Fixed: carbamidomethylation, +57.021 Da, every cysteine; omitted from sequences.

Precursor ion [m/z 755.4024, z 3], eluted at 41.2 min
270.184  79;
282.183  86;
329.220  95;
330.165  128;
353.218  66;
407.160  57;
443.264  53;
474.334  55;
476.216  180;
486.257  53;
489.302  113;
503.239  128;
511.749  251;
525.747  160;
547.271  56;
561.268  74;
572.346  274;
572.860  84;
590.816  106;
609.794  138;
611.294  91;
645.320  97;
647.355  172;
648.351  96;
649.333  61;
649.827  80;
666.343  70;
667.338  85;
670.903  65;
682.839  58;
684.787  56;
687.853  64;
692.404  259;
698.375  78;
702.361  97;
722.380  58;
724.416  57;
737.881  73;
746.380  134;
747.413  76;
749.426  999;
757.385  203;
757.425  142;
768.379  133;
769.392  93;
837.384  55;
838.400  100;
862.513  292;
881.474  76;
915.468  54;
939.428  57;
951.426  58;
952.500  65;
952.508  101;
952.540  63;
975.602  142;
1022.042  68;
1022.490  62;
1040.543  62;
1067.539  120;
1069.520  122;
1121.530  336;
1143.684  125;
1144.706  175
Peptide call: LASGNAHADNVAPALLGGFTLVR - fairly high
Mods: none; Molecular formula: C100H162N30O30; Calculated monoisotopic mass: 2263.2073 Da; Mass error: -9.7 ppm; Matched intensity: 45%; Backbone bonds with an ion: 10 of 22; Observed mass: 2263.185 Da; Order not fixed by the main ion series: L1-A2, S3-D9, G18-R23
Peak identities:
270.184  79 (?);
282.183  86 (internal PAL);
329.220  95 (?);
330.165  128 (?);
353.218  66 (internal APAL);
407.160  57 (?);
443.264  53 (?);
474.334  55 (?);
476.216  180 (b10^2+);
486.257  53 (?);
489.302  113 (?);
503.239  128 (?);
511.749  251 (?);
525.747  160 (b11^2+);
547.271  56 (?);
561.268  74 (b12^2+);
572.346  274 (y11^2+);
572.860  84 (?);
590.816  106 (?);
609.794  138 (b13^2+);
611.294  91 (?);
645.320  97 (b14^2+);
647.355  172 (?);
648.351  96 (?);
649.333  61 (?);
649.827  80 (?);
666.343  70 (?);
667.338  85 (?);
670.903  65 (?);
682.839  58 (?);
684.787  56 (?);
687.853  64 (?);
692.404  259 (y6);
698.375  78 (?);
702.361  97 (?);
722.380  58 (?);
724.416  57 (?);
737.881  73 (?);
746.380  134 (?);
747.413  76 (?);
749.426  999 (y7);
757.385  203 (?);
757.425  142 (?);
768.379  133 (?);
769.392  93 (?);
837.384  55 (b9);
838.400  100 (?);
862.513  292 (y8);
881.474  76 (?);
915.468  54 (?);
939.428  57 (?);
951.426  58 (b10);
952.500  65 (?);
952.508  101 (?);
952.540  63 (?);
975.602  142 (y9);
1022.042  68 (?);
1022.490  62 (?);
1040.543  62 (y21^2+);
1067.539  120 (y22-NH3^2+);
1069.520  122 (?);
1121.530  336 (b12);
1143.684  125 (y11);
1144.706  175 (?)

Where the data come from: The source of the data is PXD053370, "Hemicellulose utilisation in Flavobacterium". The sample under study is from Flavobacterium sp. F52. Experimental condition: material: whole cells; medium: minimal A medium with glucose. Protein digestion was performed with trypsin. Mass spectrometer: Orbitrap Fusion.